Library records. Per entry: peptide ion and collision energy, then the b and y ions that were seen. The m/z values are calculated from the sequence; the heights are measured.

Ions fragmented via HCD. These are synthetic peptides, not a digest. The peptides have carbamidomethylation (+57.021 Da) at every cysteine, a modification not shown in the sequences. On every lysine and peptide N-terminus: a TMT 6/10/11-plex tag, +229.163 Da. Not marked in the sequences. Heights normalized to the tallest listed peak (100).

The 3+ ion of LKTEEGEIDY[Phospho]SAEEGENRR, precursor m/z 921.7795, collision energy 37
175.119: 82 y1
223.135: 6 y3++
316.167: 22 y5++
331.220: 7 y2
343.254: 16 b1
350.760: 7 b2++
380.688: 28 y6++
401.284: 9 b3++
445.210: 7 y7++
445.263: 17 y3
465.805: 25 b4++
480.728: 12 y8++
524.244: 19 y9++
530.326: 34 b5++
558.837: 19 b6++
623.358: 100 b7++
631.327: 28 y5
645.759: 56 y10++
679.900: 27 b8++
700.512: 9 b2
703.273: 5 y11++
737.414: 98 b9++
759.815: 11 y12++
760.370: 14 y6
801.560: 6 b3
852.847: 10 y14++
858.929: 15 b10++
902.445: 20 b11++
930.602: 7 b4
1002.484: 14 b13++
1059.645: 15 b5
1067.006: 4 b14++
1160.038: 6 b16++
1245.709: 19 b7
1290.511: 9 y10
1295.110: 18 b18++
1405.538: 7 y11
1473.820: 18 b9

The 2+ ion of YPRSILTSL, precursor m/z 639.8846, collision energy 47
132.102: 23 y1
219.134: 31 y2
320.182: 4 y3
367.213: 21 b4++
393.234: 100 b1
395.245: 1 y7++
423.755: 9 b5++
480.297: 5 b6++
490.286: 5 b2
530.821: 3 b7++
574.337: 4 b8++
633.382: 3 y6
646.387: 4 b3
733.419: 4 b4
789.483: 2 y7
846.503: 4 b5
886.536: 12 y8

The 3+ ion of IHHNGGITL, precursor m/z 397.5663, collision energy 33
132.102: 21 y1
233.150: 10 y2
309.190: 10 b3++
343.254: 7 b1
366.211: 20 b4++
394.722: 28 b5++
423.233: 100 b6++
479.775: 8 b7++
480.313: 28 b2
617.372: 6 b3
845.458: 2 b6

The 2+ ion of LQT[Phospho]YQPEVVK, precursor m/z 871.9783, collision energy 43
343.254: 100 b1
376.276: 93 y1
471.313: 54 b2
475.344: 51 y2
574.413: 23 y3
703.455: 7 y4
800.508: 53 y5
928.567: 3 y6
1091.630: 3 y7

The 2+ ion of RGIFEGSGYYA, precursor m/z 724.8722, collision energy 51
253.118: 62 y2
386.271: 85 b1
416.748: 100 b5++
443.293: 59 b2
445.258: 75 b6++
488.774: 26 b7++
556.377: 53 b3
703.445: 34 b4
832.488: 62 b5
889.509: 47 b6
976.541: 47 b7
1033.563: 22 b8

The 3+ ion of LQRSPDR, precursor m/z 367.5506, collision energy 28
175.119: 100 y1
194.103: 12 y3++
237.619: 4 y4++
290.146: 8 y2
314.211: 27 b3++
315.670: 2 y5++
343.254: 33 b1
357.727: 10 b4++
379.699: 6 y6++
387.199: 46 y3
406.253: 1 b5++
463.766: 58 b6++
471.313: 17 b2
474.231: 29 y4

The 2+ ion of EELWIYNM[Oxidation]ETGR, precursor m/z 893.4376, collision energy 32
175.119: 36 y1
232.140: 13 y2
333.188: 44 y3
359.213: 50 b1
462.231: 15 y4
488.255: 100 b2
601.339: 89 b3
609.266: 2 y5
723.309: 4 y6
787.419: 91 b4
900.503: 85 b5
999.456: 9 y8
1063.566: 36 b6
1177.609: 19 b7
1185.536: 12 y9
1298.620: 8 y10
1324.645: 2 b8
1427.662: 5 y11
1453.687: 3 b9
1611.756: 5 b11